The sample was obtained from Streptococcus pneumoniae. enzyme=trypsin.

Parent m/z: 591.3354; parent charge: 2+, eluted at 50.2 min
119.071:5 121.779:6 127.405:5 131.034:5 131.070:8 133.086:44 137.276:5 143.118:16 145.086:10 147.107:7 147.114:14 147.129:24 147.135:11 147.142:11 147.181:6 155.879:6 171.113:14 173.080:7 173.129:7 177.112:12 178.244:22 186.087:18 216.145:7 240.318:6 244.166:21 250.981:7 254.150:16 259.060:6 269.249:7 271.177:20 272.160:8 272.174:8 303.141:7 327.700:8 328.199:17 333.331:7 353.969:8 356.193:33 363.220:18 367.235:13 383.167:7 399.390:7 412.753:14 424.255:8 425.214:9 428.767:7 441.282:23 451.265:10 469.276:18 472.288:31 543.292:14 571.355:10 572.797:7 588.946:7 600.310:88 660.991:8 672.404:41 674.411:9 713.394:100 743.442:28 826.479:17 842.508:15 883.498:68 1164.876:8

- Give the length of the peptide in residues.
  The peptide has 14 residues.

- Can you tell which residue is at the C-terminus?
  Lysine, K.

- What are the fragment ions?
  147.114 (y1+ +K), 244.166 (y2+ +P), 543.292 (y6+), 600.310 (y7+ +G), 713.394 (y8+ +I), 826.479 (y9+ +I), 883.498 (y10+ +G), 186.087 (b3+ +AGG), 356.193 (b5+ +LG), 469.276 (b6+ +I), 451.265 (b6-H2O+), 328.199 (a5+), 441.282 (a6+)

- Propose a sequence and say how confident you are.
  AGGLGIIGGGNAPK (very strong)

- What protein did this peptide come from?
  Probable nitronate monooxygenase (SAMEA2341552_00919, A0A4J1RHL6), residues 35 to 48; the same sequence is also encoded elsewhere (other genes: 3).

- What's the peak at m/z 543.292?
  m/z 543.292, ion y6+, the last 6 residues (GGNAPK), charge 1+.

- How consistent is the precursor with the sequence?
  We calculate m/z 591.3355, so the error is -0.1 ppm.